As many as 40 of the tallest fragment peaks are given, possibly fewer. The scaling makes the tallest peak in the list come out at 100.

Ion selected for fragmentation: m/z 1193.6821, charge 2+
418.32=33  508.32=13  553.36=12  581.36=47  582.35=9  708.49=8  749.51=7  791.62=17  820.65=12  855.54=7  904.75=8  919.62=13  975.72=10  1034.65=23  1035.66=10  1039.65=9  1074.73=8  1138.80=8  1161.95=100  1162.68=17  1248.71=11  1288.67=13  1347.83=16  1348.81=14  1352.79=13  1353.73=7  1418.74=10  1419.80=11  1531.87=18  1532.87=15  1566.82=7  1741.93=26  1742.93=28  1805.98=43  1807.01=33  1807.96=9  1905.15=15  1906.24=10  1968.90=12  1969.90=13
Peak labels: b1 (418.32) | y2 (508.32) | a2 (553.36) | b2 (581.36) | b2 iso1 (582.35) | y4 (708.49) | b4 (749.51) | b5 (820.65) | y5 (855.54) | b6 (919.62) | b7 (1034.65) | b7 iso1 (1035.66) | y7 (1039.65) | y8 (1138.80) | b9 (1248.71) | b10 (1347.83) | b10 iso1 (1348.81) | y10 (1352.79) | y10 iso1 (1353.73) | b11 (1418.74) | b11 iso1 (1419.80) | b12 (1531.87) | b12 iso1 (1532.87) | y12 (1566.82) | y15 (1805.98) | y15 iso1 (1807.01) | y16 (1968.90) | y16 iso1 (1969.90)
Peptide call: (itraq8)-LYPAAVDTIVAIM(ox)AEGK(itraq8), probability 99%
PTMs: an iTRAQ 8-plex tag on the N-terminus, oxidation on M13 and an iTRAQ 8-plex tag on K17; Chemical formula: C94[13C]14H180N24[15N]2O31S; Calculated mass: 2385.3439 Da; Error: +2.4 ppm; Matched intensity: 62%; Protein match: Malignant T-cell-amplified sequence 1 (Mcts1, Q4G009); Measured neutral mass: 2385.350 Da

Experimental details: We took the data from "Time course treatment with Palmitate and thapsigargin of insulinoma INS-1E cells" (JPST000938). Taxon: Rattus rattus. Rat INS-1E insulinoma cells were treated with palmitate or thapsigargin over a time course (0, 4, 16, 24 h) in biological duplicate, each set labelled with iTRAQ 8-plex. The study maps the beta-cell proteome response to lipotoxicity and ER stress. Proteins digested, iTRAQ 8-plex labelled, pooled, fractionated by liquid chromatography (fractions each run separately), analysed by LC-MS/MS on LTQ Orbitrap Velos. Conditions of this sample: material: INS-1E insulinoma cells; strain: INS-1E. Enzyme used for proteolysis: trypsin. Instrument used: LTQ Orbitrap Velos. Fragmentation used: CID. Fragments were measured at unit resolution, so match them within 0.5 m/z.